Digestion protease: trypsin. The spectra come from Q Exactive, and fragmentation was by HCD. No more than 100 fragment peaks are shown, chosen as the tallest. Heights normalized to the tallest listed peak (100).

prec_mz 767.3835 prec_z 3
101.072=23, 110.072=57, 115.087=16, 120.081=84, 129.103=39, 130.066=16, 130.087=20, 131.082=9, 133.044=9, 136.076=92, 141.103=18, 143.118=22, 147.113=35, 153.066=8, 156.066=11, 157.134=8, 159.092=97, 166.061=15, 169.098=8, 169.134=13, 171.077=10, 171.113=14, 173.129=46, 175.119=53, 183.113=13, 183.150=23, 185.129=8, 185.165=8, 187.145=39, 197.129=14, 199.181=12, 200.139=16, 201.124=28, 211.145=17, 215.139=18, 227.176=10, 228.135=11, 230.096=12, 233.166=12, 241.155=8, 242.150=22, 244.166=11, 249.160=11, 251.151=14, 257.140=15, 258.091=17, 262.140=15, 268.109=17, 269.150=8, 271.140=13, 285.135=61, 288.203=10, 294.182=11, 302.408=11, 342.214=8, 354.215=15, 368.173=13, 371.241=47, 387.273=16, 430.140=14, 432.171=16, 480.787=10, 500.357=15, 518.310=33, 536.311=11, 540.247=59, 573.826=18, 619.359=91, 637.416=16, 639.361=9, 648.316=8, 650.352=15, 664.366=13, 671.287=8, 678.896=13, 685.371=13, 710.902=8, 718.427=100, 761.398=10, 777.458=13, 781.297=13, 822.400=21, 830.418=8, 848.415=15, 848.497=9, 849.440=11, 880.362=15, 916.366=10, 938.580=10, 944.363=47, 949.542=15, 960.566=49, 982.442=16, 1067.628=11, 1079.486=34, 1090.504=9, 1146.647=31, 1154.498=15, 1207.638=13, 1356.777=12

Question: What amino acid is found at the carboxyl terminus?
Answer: Arginine, i.e. R.

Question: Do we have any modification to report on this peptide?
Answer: Yes, the peptide is modified: oxidation on M3 and a diglycine remnant of ubiquitin on K11.

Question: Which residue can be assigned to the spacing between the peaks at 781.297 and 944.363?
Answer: The difference is 163.066, which corresponds to tyrosine (Y), residue mass 163.063.

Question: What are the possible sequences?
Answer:
#1 FHM[Oxidation]YEGYPLWK[GG]VTFPVR	0.99

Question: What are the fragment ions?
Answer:
110.072: immonium H
120.081: immonium F
136.076: immonium Y
159.092: immonium W
169.134: internal-PV-CO
173.129: internal-VT-CO
175.119: y1
183.113: internal-VT-H2O
183.150: internal-PL-CO
197.129: internal-PV
201.124: internal-VT
211.145: internal-PL
257.140: a2
285.135: b2
342.214: internal-K[GG]V
354.215: y3-NH3
368.173: b3-CH4SO
371.241: y3
432.171: b3
480.787: y7++
518.310: y4
573.826: y8++
619.359: y5
639.361: internal-PLWK[GG]
678.896: y10++
718.427: y6
781.297: b6
880.362: b7-CH4SO
916.366: a7
944.363: b7
960.566: y7
1090.504: b9-CH4SO
1146.647: y8
1154.498: b9
1356.777: y10

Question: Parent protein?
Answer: Purine nucleoside phosphorylase (PNP, P00491), residues 85 to 101.